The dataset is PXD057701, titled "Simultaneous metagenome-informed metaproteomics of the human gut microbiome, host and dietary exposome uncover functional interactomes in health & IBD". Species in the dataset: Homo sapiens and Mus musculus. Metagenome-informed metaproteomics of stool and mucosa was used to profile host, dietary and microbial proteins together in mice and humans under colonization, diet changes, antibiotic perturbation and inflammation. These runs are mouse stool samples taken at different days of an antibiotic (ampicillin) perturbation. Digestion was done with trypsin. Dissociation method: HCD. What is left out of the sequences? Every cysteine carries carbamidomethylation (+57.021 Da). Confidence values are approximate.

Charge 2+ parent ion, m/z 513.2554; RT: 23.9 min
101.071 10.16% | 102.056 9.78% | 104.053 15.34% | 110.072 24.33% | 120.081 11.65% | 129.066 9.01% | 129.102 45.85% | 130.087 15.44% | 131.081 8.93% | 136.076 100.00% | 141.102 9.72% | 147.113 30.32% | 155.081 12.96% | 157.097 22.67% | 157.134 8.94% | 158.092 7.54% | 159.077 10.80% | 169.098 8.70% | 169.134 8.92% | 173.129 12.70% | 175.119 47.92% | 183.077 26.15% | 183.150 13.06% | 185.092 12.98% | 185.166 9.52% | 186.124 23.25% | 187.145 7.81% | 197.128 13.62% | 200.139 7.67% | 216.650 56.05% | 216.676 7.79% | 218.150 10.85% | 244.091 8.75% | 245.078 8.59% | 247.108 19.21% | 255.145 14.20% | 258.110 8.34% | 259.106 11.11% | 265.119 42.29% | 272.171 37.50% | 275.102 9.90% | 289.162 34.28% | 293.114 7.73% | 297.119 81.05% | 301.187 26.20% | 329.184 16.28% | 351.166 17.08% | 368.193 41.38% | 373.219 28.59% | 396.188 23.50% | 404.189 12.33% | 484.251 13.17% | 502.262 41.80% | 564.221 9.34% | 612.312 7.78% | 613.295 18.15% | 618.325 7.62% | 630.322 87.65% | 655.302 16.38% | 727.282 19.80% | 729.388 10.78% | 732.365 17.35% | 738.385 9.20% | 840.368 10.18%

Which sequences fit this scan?
[Gln->pyro-Glu]-QANVQETPR
Confidence: 0.99

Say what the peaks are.
imm(Q) (101.071), imm(E) (102.056), a2 (155.081), y1-17 (158.092), y1 (175.119), b2 (183.077), y2-17 (255.145), y2 (272.171), b3 (297.119), a4 (368.193), y3 (373.219), b4 (396.188), y4-18 (484.251), y4 (502.262), y5-18 (612.312), y5-17 (613.295), y5 (630.322), y6 (729.388)

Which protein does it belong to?
Acid sphingomyelinase-like phosphodiesterase 3b (Smpdl3b, P58242, Mus musculus), residues 346 to 354.

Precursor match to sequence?
The mass error is +2.4 ppm, as the calculated m/z is 513.2542.

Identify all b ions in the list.
b2, b3 and b4.

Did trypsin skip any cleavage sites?
None present.